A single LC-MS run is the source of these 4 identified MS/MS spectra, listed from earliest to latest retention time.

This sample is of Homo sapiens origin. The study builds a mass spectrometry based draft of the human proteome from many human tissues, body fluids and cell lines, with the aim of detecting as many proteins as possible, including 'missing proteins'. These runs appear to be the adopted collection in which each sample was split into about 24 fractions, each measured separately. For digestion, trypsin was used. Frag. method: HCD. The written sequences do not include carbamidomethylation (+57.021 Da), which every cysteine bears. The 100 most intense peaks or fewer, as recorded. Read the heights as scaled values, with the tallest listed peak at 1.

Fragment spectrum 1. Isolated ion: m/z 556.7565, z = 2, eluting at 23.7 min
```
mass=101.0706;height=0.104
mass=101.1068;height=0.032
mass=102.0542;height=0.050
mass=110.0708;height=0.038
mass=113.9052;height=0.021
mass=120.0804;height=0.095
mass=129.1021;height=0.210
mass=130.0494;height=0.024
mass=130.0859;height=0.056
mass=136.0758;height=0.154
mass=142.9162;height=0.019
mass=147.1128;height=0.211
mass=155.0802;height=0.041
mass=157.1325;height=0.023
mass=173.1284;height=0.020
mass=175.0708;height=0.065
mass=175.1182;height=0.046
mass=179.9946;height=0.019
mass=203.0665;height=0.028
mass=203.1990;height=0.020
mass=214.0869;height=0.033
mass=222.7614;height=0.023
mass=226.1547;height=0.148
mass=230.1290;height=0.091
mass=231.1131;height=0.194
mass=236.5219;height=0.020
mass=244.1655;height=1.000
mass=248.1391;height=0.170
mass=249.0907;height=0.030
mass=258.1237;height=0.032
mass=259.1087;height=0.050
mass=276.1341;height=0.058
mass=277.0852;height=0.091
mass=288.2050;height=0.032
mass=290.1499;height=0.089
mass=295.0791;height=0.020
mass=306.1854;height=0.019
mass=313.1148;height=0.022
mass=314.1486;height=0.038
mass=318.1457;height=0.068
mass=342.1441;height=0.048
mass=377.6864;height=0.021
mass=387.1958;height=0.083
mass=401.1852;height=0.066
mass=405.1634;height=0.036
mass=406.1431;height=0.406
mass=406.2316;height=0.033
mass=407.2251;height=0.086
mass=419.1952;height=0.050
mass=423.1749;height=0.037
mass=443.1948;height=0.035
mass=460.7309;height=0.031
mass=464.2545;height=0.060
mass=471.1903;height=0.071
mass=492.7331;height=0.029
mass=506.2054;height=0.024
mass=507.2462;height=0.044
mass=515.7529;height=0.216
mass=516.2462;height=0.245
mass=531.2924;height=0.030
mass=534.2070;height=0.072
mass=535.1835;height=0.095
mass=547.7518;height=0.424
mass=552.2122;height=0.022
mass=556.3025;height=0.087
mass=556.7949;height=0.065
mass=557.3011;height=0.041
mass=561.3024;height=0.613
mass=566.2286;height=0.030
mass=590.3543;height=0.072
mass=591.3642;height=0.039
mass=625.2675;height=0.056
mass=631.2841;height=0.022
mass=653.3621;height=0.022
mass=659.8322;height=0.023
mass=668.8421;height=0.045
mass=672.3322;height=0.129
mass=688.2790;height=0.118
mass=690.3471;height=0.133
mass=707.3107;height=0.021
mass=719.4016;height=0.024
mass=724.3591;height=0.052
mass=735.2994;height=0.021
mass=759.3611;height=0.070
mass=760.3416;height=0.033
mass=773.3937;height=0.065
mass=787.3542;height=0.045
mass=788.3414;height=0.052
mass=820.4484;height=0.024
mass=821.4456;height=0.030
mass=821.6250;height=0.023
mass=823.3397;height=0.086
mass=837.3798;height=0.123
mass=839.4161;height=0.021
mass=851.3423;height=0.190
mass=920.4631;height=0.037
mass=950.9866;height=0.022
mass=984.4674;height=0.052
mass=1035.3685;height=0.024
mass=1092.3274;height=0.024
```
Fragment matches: y2 at 244.1655, y5 at 561.3024, precursor-H2O++ at 547.7518, b3-NH3 at 406.1431, y1 at 147.1128, y1-H2O at 129.1021, b7-H2O at 851.3423, a2 at 248.1391, imm(Y) at 136.0758, y2-H2O at 226.1547, y6 at 690.3471, y6-H2O at 672.3322, y7 at 837.3798, b6-H2O at 688.2790, a1 at 101.0706, b4-NH3 at 535.1835, imm(F) at 120.0804, internal M[+15.9949]E at 277.0852, y3 at 407.2251, y7-CH4SO++ at 387.1958, b4-H2O at 534.2070, internal PGY at 318.1457, y4 at 464.2545, b2 at 276.1341, y1-NH3 at 130.0859, b2-NH3 at 259.1087, y7++ at 419.1952, imm(E) at 102.0542, internal PG at 155.0802, b3 at 423.1749, b3-H2O at 405.1634, b2-H2O at 258.1237, imm(K) at 101.1068, y8-CH4SO++ at 460.7309, internal M[+15.9949]E-CO at 249.0907, y8++ at 492.7331, b4 at 552.2122
Peptide matches: {"QFM[+15.9949]EPGYPK": 0.99}
Theoretical neutral mass: 1111.5008 Da; Share of listed intensity explained: 64%

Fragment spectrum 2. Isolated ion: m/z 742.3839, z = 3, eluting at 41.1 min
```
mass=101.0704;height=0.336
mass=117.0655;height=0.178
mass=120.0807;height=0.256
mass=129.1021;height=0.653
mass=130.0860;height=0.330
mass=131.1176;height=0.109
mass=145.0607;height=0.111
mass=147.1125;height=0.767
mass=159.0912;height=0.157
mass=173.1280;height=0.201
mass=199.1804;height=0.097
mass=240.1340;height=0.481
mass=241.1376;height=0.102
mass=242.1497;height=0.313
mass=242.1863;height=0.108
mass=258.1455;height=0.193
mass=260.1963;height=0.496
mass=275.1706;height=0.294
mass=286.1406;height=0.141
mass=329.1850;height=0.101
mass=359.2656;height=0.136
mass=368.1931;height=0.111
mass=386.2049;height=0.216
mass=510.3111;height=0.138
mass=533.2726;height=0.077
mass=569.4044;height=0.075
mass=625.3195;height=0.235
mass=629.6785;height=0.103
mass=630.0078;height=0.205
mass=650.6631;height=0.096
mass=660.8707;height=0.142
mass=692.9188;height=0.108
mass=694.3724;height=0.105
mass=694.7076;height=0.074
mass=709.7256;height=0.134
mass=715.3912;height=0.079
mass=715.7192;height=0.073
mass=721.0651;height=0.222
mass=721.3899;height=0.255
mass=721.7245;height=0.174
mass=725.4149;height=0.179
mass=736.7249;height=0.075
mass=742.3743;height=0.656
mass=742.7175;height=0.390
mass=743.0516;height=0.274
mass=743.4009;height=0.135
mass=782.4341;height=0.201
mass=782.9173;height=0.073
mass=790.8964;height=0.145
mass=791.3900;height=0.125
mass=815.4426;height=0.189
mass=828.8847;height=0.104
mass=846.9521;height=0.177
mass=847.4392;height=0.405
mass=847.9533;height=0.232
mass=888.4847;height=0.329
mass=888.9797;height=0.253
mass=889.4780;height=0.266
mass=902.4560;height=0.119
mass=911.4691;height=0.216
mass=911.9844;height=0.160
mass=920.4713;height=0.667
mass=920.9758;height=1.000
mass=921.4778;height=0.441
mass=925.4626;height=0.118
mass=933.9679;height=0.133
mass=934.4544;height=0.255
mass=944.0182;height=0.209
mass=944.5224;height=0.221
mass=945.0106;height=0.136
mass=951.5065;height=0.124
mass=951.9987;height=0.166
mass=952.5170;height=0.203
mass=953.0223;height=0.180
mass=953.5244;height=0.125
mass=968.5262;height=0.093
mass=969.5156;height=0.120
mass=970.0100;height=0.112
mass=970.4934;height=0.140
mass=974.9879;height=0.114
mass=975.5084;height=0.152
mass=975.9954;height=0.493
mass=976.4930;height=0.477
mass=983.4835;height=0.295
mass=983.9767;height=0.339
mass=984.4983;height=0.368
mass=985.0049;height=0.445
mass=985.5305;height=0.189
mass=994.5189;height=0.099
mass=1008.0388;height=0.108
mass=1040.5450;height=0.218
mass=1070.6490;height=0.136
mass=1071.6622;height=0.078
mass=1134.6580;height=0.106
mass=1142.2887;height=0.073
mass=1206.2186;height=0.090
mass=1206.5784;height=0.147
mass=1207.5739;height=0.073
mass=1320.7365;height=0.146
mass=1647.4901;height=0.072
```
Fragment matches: y14++ iso1 at 920.9758, y1 at 147.1125, y14++ at 920.4713, y1-H2O at 129.1021, y2 at 260.1963, y15-NH3++ at 975.9954, b3-H2O at 240.1340, y15-NH3++ iso1 at 976.4930, y15++ iso1 at 985.0049, y14++ iso2 at 921.4778, y15++ at 984.4983, b16++ iso1 at 983.9767, imm(Q) at 101.0704, y1-NH3 at 130.0860, y14-CH4SO++ at 888.4847, b16++ at 983.4835, y14-CH4SO++ iso2 at 889.4780, imm(F) at 120.0807, y14-CH4SO++ iso1 at 888.9797, y14-H2O++ at 911.4691, b4 at 386.2049, y12++ at 782.4341, b3 at 258.1455, a2 at 117.0655, y13++ at 846.9521, y14-NH3++ at 911.9844, imm(W) at 159.0912, y15-H2O++ at 975.5084, y10 at 1320.7365, y10++ at 660.8707, y8++ at 510.3111, y3 at 359.2656, b16-NH3++ at 974.9879, b4-H2O at 368.1931, b2 at 145.0607, y2-H2O at 242.1863, y9 at 1134.6580, y16+++ at 694.3724, b13++ at 828.8847, b3-H2O iso1 at 241.1376, internal SLQ at 329.1850, b5 at 533.2726, y5 at 569.4044, precursor-NH3+++ at 736.7249, y16+++ iso1 at 694.7076
Peptide matches: {"GSLQFEDKWDFM[+15.9949]RPIVLK": 0.99}
Theoretical neutral mass: 2224.1351 Da; Share of listed intensity explained: 56%

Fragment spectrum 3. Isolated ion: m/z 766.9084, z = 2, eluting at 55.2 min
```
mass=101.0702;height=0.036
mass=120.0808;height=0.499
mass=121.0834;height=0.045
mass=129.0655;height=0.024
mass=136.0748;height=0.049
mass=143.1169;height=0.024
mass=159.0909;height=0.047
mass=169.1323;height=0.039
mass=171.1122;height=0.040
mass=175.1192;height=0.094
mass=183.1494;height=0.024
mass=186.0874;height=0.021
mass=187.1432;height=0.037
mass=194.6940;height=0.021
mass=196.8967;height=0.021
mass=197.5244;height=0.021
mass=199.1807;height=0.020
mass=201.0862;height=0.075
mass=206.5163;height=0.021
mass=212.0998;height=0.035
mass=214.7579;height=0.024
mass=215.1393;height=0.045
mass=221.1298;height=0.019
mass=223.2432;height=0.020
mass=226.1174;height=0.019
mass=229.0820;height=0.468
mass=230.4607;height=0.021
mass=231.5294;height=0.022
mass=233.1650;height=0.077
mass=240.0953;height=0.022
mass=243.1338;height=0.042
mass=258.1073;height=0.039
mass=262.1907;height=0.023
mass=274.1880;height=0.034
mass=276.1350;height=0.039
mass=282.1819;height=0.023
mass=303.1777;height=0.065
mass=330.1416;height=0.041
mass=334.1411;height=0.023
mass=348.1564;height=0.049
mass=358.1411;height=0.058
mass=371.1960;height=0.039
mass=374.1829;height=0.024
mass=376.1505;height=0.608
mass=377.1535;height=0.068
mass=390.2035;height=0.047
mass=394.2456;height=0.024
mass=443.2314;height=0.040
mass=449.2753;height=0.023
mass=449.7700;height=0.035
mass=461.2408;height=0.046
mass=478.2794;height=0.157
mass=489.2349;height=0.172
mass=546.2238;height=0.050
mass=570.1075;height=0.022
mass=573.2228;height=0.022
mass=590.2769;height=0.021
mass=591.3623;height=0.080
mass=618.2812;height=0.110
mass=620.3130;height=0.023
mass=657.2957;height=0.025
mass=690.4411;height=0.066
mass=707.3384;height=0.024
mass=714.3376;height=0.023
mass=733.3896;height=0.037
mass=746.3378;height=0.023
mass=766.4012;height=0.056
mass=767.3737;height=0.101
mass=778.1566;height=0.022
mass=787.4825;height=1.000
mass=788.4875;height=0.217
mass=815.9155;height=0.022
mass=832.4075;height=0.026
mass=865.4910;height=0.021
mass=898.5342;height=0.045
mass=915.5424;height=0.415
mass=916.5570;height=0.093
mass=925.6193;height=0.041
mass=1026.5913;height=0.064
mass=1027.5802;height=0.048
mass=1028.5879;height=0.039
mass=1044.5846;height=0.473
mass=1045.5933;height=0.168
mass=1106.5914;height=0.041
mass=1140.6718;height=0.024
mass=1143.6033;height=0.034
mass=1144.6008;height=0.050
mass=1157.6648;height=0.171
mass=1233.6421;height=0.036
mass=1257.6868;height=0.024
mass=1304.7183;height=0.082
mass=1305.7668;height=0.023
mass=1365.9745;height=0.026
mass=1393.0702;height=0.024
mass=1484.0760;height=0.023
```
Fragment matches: y7 at 787.4825, b3 at 376.1505, imm(F) at 120.0808, y9 at 1044.5846, b2 at 229.0820, y8 at 915.5424, y7 iso1 at 788.4875, b4 at 489.2349, y10 at 1157.6648, y9 iso1 at 1045.5933, y4 at 478.2794, b5 at 618.2812, y1 at 175.1192, y5 at 591.3623, a2 at 201.0862, b3 iso1 at 377.1535, b3-H2O at 358.1411, a3 at 348.1564, internal FLE at 390.2035, a4 at 461.2408, internal LE-CO at 215.1393, imm(F) iso1 at 121.0834, internal LE at 243.1338, internal LG at 171.1122, internal LEQ at 371.1960, internal EQ at 258.1073, imm(Q) at 101.0702, y2 at 274.1880, internal LG-CO at 143.1169, y7++ at 394.2456, b6 at 746.3378, internal QP at 226.1174
Peptide matches: {"[+42.0106]-ADFLEQPVLGFVR": 0.99}
Theoretical neutral mass: 1531.8035 Da; Share of listed intensity explained: 71%

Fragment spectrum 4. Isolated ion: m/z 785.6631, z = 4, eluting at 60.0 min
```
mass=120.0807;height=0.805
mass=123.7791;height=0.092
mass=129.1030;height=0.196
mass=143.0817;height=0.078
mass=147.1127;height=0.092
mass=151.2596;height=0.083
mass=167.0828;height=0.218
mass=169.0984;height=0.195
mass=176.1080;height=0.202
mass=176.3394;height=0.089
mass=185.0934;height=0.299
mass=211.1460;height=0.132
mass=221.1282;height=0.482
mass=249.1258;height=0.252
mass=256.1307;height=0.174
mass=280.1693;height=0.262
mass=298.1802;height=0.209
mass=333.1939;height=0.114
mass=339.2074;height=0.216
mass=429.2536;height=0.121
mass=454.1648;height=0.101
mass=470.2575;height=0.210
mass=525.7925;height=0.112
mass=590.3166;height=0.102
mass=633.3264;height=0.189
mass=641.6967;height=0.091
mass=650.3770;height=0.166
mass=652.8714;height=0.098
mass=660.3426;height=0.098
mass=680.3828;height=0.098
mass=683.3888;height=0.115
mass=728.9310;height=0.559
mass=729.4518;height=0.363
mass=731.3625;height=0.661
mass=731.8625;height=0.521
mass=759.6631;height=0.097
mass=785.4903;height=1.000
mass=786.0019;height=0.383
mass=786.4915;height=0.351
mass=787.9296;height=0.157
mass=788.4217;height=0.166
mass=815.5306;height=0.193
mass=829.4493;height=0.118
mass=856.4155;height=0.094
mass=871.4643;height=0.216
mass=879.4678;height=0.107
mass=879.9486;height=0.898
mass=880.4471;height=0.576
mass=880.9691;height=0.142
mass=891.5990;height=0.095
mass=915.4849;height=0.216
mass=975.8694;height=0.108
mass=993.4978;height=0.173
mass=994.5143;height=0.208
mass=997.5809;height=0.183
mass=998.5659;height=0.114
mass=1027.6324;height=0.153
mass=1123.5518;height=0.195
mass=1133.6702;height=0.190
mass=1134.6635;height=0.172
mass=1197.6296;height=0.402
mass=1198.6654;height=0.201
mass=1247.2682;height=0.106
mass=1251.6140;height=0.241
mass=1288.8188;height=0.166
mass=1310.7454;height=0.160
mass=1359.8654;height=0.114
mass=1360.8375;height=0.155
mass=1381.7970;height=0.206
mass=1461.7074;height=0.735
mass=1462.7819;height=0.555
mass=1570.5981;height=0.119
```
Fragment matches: y14++ at 879.9486, imm(F) at 120.0807, y11 at 1461.7074, y11++ at 731.3625, y14++ iso1 at 880.4471, y11++ iso1 at 731.8625, a2 at 221.1282, b11 at 1197.6296, b2 at 249.1258, y15++ at 915.4849, y3 at 470.2575, y1-H2O at 129.1030, y4 at 633.3264, internal APS at 256.1307, y2 at 333.1939, y6 at 879.4678, b11-H2O++ at 590.3166, y1 at 147.1127
Peptide matches: {"FTSILQHAVEALAPSLPLQEDFVYHWK": 0.90}
Theoretical neutral mass: 3138.6179 Da; Share of listed intensity explained: 39%